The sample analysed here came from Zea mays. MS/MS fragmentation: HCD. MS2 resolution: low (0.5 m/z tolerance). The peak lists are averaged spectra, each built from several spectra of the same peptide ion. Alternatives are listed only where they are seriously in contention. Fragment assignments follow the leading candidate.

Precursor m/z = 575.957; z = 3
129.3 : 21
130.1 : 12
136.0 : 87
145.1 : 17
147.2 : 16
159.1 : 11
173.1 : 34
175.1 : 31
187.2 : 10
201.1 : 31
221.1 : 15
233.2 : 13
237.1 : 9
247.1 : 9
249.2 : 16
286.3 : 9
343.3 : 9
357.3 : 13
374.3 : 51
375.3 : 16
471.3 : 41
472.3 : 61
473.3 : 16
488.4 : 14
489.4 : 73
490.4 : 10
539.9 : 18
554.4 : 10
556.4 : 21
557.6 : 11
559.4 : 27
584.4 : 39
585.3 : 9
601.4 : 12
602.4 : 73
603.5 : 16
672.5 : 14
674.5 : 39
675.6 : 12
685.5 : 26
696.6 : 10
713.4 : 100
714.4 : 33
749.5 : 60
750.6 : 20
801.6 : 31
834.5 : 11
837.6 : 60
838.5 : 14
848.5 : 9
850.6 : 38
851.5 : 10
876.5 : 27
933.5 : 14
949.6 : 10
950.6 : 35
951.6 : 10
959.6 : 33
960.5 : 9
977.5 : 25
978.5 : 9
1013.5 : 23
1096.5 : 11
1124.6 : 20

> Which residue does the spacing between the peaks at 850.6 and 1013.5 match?
Spacing 162.9 -> tyrosine (Y), residue mass 163.1.

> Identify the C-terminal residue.
That is arginine (R).

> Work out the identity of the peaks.
136.0: immonium Y | 175.1: y1 | 286.3: y2-NH3 | 343.3: b3 | 357.3: y3-NH3 or b6++ | 374.3: y3 | 375.3: y3 iso1 | 471.3: b4 | 472.3: y4-NH3 | 473.3: y4-NH3 iso1 | 489.4: y4 | 490.4: y4 iso1 | 556.4: a5 | 584.4: b5 | 585.3: b5 iso1 | 602.4: y5 | 603.5: y5 iso1 | 713.4: b6 | 714.4: b6 iso1 | 749.5: y6 | 750.6: y6 iso1 | 850.6: y7 | 851.5: y7 iso1 | 876.5: b7 | 959.6: b8-H2O | 960.5: b8-H2O iso1 | 977.5: b8 | 978.5: b8 iso1 | 1013.5: y8 | 1124.6: b9

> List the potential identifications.
RGEQLEYTFIDAQR
Match probability: 99%

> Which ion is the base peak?
The ion b6 gives the peak at m/z 713.4; it corresponds to the first 6 residues (RGEQLE), charge 1+.

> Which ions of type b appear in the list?
b3, b4, b5, b6, b7, b8 and b9.